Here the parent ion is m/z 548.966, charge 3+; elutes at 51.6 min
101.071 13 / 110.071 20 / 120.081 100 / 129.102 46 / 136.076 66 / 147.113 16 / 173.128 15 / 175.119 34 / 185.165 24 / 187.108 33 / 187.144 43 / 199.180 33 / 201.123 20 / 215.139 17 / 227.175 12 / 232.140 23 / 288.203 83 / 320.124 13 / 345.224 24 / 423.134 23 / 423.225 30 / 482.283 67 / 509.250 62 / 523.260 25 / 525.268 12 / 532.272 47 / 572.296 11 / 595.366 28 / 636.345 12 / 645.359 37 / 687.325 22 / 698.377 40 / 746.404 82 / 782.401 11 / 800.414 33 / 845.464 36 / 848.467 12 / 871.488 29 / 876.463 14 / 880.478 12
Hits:
* LDKTGDGVITIEDLR (uncertain, 60%)
* LDKTGDGIVTIEDLR (outside chance, 25%)
Two adjacent residues could be the other way round.
Precursor neutral mass: 1643.876 Da
Annotation (best match):
101.071 13 = unassigned / 110.071 20 = unassigned / 120.081 100 = unassigned / 129.102 46 = unassigned / 136.076 66 = unassigned / 147.113 16 = unassigned / 173.128 15 = unassigned / 175.119 34 = y(1) / 185.165 24 = unassigned / 187.108 33 = unassigned / 187.144 43 = unassigned / 199.180 33 = unassigned / 201.123 20 = a(2) / 215.139 17 = unassigned / 227.175 12 = unassigned / 232.140 23 = unassigned / 288.203 83 = y(2) / 320.124 13 = unassigned / 345.224 24 = unassigned / 423.134 23 = unassigned / 423.225 30 = unassigned / 482.283 67 = unassigned / 509.250 62 = unassigned / 523.260 25 = unassigned / 525.268 12 = unassigned / 532.272 47 = y(4) / 572.296 11 = unassigned / 595.366 28 = unassigned / 636.345 12 = unassigned / 645.359 37 = y(5) / 687.325 22 = b(7) / 698.377 40 = unassigned / 746.404 82 = y(6) / 782.401 11 = unassigned / 800.414 33 = unassigned / 845.464 36 = unassigned / 848.467 12 = unassigned / 871.488 29 = unassigned / 876.463 14 = unassigned / 880.478 12 = unassigned

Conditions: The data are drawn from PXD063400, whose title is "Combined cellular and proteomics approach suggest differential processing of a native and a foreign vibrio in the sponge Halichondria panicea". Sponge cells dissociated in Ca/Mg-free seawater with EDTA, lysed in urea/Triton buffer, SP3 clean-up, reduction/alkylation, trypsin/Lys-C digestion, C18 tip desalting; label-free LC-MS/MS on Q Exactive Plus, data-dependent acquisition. The sample: organism: Halichondria panicea; material: dissociated sponge cells. Digestion: trypsin. Fragmentation by HCD; spectra measured on Q Exactive Plus.